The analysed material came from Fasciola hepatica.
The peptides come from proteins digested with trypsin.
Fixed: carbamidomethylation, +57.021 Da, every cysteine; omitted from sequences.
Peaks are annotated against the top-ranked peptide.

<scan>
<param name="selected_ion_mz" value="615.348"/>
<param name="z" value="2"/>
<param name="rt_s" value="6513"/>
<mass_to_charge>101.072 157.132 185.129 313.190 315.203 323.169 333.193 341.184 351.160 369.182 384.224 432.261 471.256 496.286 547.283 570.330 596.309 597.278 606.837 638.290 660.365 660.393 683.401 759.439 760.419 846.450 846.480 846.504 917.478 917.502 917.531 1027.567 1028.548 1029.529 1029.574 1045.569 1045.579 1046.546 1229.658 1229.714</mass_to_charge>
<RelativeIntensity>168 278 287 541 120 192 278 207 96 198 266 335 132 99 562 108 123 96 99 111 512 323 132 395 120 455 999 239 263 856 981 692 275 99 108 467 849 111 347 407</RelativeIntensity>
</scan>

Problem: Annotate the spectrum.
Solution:
y2 +WK 333.193
y3 +V 432.261
y4 +D 547.283
y5 +L 660.365
y6 +V 759.439
y7 +S 846.480
y8 +A 917.502
y9 +Q 1045.569
b2 +AL 185.129
b3 +Q 313.190
b4 +A 384.224
b5 +S 471.256
b6 +V 570.330
b7 +L 683.401
y9-H2O 1027.567
y9-NH3 1028.548
a2 157.132
prec-NH3++ 606.837
imm(Q) 101.072

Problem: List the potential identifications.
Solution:
1. ALQASVLDVWK 99%

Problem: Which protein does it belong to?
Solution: Fructose-bisphosphate aldolase (D915_006642, A0A2H1C7F2), residues 305 to 315.